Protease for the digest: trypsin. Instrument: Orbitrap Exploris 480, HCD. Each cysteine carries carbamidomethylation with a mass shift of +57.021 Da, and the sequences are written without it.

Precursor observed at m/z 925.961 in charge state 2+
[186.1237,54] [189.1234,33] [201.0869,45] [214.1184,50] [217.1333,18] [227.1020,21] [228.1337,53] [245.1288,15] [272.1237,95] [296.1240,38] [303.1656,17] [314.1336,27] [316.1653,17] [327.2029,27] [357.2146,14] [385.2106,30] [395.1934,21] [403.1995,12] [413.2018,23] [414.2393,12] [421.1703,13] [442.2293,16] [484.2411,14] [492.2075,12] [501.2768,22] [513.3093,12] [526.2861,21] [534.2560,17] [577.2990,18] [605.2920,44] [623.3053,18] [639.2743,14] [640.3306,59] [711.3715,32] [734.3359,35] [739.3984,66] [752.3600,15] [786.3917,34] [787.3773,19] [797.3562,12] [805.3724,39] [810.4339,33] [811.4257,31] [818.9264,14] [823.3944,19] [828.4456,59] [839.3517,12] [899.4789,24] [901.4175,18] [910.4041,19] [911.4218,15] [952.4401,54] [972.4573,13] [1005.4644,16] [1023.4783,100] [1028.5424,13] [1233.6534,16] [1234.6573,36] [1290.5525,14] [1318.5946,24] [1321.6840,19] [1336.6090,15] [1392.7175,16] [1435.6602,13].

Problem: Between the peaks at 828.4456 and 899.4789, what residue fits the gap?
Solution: gap=71.0333; residue=alanine (A); residue mass=71.0371

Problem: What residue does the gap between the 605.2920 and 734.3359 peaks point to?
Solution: The gap amounts to 129.0439; the matching residue is glutamate (E) at residue mass 129.0426.

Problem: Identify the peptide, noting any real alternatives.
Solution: AEALGYEAFAPESVLNVA (confidence 0.99)

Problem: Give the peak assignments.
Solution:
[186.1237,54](internal-NV-CO) [189.1234,33](y2) [201.0869,45](b2) [214.1184,50](internal-NV) [217.1333,18](unknown) [227.1020,21](internal-PE) [228.1337,53](internal-LN) [245.1288,15](unknown) [272.1237,95](b3) [296.1240,38](internal-PES-H2O) [303.1656,17](y3) [314.1336,27](internal-PES) [316.1653,17](internal-FAP) [327.2029,27](internal-VLN) [357.2146,14](a4) [385.2106,30](b4) [395.1934,21](unknown) [403.1995,12](unknown) [413.2018,23](internal-PESV) [414.2393,12](unknown) [421.1703,13](internal-GYEA) [442.2293,16](b5) [484.2411,14](unknown) [492.2075,12](unknown) [501.2768,22](unknown) [513.3093,12](unknown) [526.2861,21](internal-PESVL) [534.2560,17](unknown) [577.2990,18](a6) [605.2920,44](b6) [623.3053,18](unknown) [639.2743,14](unknown) [640.3306,59](internal-PESVLN) [711.3715,32](unknown) [734.3359,35](b7) [739.3984,66](unknown) [752.3600,15](unknown) [786.3917,34](unknown) [787.3773,19](unknown) [797.3562,12](unknown) [805.3724,39](b8) [810.4339,33](y8-H2O) [811.4257,31](y8-NH3) [818.9264,14](unknown) [823.3944,19](unknown) [828.4456,59](y8) [839.3517,12](unknown) [899.4789,24](y9) [901.4175,18](unknown) [910.4041,19](unknown) [911.4218,15](unknown) [952.4401,54](b9) [972.4573,13](unknown) [1005.4644,16](b10-H2O) [1023.4783,100](b10) [1028.5424,13](y10-H2O) [1233.6534,16](unknown) [1234.6573,36](unknown) [1290.5525,14](unknown) [1318.5946,24](b13-H2O) [1321.6840,19](unknown) [1336.6090,15](b13) [1392.7175,16](unknown) [1435.6602,13](b14).

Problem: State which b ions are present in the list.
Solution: b2, b3, b4, b5, b6, b7, b8, b9, b10, b13 and b14.

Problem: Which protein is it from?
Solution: Alanine dehydrogenase (aldA, Q1MHV1, Rhizobium johnstonii), residues 355 to 372; it is shared, with other genes numbering 3.